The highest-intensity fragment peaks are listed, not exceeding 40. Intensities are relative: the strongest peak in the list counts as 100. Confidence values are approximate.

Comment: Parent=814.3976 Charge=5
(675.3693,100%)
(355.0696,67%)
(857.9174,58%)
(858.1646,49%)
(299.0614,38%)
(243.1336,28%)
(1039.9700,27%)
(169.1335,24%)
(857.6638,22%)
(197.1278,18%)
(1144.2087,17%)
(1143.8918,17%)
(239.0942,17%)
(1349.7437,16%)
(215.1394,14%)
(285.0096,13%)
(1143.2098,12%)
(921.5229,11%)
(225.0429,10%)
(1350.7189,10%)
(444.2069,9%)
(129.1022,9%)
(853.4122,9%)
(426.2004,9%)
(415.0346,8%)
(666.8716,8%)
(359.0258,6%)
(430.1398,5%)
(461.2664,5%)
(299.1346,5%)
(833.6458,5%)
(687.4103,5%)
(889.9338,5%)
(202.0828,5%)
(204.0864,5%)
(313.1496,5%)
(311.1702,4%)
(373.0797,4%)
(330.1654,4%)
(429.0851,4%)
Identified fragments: 215.1394: a2, 243.1336: b2, 299.1346: int(SNP), 311.1702: int(NPV), 313.1496: int(PGGT), 330.1654: b3, 426.2004: b4-18, 430.1398: int(PC[Carbamidomethyl]GD), 444.2069: b4, 461.2664: y8^2, 675.3693: y12^2, 687.4103: y6, 889.9338: y16^2, 921.5229: y8, 1143.2098: y31^3, 1349.7437: y12
Best hit: IESNPVPGGTYSALC[Carbamidomethyl]IKDEEKPC[Carbamidomethyl]GDPPSFPHTILQGR selected as M+1
Match probability: 0.60
Other possibilities: other, probability 0.40
Precursor neutral mass: 4066.952 Da (M+1 peak)

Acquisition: In terms of species, the sample is from Homo sapiens. Tandem mass spectra were obtained by HCD.